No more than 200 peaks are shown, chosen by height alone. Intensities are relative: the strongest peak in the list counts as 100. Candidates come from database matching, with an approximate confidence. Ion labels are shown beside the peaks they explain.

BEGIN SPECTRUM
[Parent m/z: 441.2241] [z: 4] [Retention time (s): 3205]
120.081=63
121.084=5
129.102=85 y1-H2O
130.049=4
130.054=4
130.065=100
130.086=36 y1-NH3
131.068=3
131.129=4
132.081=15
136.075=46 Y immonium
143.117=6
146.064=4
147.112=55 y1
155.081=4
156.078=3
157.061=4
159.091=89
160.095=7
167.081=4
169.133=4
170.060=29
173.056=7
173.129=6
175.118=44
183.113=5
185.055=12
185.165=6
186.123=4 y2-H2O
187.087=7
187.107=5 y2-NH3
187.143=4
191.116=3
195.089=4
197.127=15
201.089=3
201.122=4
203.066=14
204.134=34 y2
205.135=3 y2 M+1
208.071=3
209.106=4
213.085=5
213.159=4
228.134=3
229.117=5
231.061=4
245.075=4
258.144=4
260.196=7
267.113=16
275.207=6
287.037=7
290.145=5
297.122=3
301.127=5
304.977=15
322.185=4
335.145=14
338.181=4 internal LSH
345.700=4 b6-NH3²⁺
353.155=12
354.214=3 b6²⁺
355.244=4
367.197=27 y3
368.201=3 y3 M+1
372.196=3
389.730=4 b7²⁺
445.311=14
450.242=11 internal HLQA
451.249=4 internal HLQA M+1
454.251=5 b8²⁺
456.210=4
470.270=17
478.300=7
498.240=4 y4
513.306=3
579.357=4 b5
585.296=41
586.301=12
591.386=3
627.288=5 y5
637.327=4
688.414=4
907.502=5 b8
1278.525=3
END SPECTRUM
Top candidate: KLSHLQAELDEMYGK
Posterior probability: 0.99
Close rivals: none in contention
PTMs: none | Calculated mass: 1760.8767 Da | Bonds covered: 9 of 14 | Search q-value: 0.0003 | Stretches of unproven order: K1-L5, L9-D10

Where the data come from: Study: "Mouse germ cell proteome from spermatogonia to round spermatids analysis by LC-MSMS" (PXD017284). Sample species: Mus musculus. Recorded for this sample: material: male germ cells; fraction: fraction 2. Enzyme used for proteolysis: trypsin. Fragmentation: HCD; instrument: Q Exactive HF.